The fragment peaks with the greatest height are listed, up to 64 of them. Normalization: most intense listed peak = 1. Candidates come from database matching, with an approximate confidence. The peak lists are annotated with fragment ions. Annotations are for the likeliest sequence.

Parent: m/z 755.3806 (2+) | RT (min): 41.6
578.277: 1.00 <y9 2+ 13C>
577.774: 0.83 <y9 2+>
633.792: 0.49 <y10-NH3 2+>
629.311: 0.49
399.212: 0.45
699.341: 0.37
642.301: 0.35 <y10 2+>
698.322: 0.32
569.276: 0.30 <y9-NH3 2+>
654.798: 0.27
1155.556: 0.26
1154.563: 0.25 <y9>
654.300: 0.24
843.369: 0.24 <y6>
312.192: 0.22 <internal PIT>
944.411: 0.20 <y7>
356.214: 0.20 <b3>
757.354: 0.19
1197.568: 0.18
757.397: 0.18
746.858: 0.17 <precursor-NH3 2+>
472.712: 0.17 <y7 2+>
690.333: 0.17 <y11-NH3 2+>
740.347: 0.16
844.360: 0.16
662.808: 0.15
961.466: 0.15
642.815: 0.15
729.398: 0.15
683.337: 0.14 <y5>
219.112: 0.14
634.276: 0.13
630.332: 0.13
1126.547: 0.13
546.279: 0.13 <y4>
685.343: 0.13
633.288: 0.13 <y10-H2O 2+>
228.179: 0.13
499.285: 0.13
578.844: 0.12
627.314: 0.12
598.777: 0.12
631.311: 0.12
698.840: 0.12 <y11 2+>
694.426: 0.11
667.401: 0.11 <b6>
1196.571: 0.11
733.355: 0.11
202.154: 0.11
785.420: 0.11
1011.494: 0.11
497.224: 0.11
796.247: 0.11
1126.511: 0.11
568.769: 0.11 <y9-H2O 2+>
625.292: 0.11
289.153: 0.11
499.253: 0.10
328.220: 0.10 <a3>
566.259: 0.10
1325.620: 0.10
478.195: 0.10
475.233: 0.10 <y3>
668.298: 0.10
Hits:
1. LLEPITC(cam)HAWNR (confidence 0.99)
Mods: carbamidomethylation on C7 | Calculated monoisotopic mass: 1508.7558 Da | Precursor mass error: -6.1 ppm | Explained intensity: 44% | Bonds covered: 8 of 11 | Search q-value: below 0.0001 | Protein: Actin-related protein 2/3 complex subunit 1A (ARPC1A, Q92747) | Species: Homo sapiens | Precursor neutral mass: 1508.747 Da | Termini: one end was not made by the enzyme

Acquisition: The analysed material came from Homo sapiens. Sample conditions: material: esophagogastric junction tissue. The digesting enzyme was trypsin. Instrument used: autoflex.